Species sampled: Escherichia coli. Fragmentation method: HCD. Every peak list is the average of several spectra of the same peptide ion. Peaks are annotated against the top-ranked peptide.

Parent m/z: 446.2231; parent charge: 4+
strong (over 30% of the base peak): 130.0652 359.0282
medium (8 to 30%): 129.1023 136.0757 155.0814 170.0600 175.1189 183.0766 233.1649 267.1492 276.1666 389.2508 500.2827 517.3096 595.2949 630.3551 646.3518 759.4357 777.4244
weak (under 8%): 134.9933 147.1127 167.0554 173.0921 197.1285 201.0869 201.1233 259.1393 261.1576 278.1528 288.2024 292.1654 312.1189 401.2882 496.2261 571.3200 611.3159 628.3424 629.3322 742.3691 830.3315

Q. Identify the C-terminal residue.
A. R, arginine.

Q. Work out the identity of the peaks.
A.
  136.0757 imm. Y
  173.0921 a2
  175.1189 y1
  183.0766 b2-H2O
  201.0869 b2
  259.1393 y2-NH3
  276.1666 y2
  312.1189 b3-H2O
  389.2508 y3
  500.2827 y4-NH3
  517.3096 y4
  628.3424 y5-H2O
  646.3518 y5
  759.4357 y6

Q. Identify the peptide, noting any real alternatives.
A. EAEYKDWTIEQITR - 0.99

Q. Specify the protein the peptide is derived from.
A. Tryptophanase (tnaA, P0A853), residues 242 to 255.